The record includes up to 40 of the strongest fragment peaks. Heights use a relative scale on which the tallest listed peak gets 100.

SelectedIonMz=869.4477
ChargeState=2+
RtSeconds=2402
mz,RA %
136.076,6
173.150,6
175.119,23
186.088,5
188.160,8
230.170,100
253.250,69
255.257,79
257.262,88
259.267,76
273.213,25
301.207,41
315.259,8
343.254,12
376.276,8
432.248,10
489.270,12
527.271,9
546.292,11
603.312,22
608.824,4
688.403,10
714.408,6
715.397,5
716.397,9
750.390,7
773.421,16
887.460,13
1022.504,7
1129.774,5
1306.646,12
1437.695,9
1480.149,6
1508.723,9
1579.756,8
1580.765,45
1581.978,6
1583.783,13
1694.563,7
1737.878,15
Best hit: [TMT6plex]-AMGGGIGNTGQQYVR
How sure: very strong, 99%
Modified residues: a TMT 6/10/11-plex tag on the N-terminus
Molecular formula: C70[13C]4H121N22[15N]O23S
Precursor error: -1.3 ppm
Explained intensity: 40%
Bonds covered: 10 of 14
Taxon: Pisum sativum
Observed mass: 1736.881 Da
Stretches of unproven order: G10-V14
Peak annotations: 175.119 -> y1, 750.390 -> y6, 1022.504 -> y9, 1306.646 -> y13, 1437.695 -> y14, 301.207 -> b1, 432.248 -> b2, 489.270 -> b3, 546.292 -> b4, 603.312 -> b5, 716.397 -> b6, 773.421 -> b7, 887.460 -> b8, 273.213 -> a1, 688.403 -> a6, 136.076 -> Y immonium, 230.170 -> tag ion

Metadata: Sampled organism(s): Lathyrus oleraceus subsp. oleraceus. Experimental condition: material: seed protein isolate. The digest was prepared with trypsin. Measurements were performed with Q Exactive as the instrument.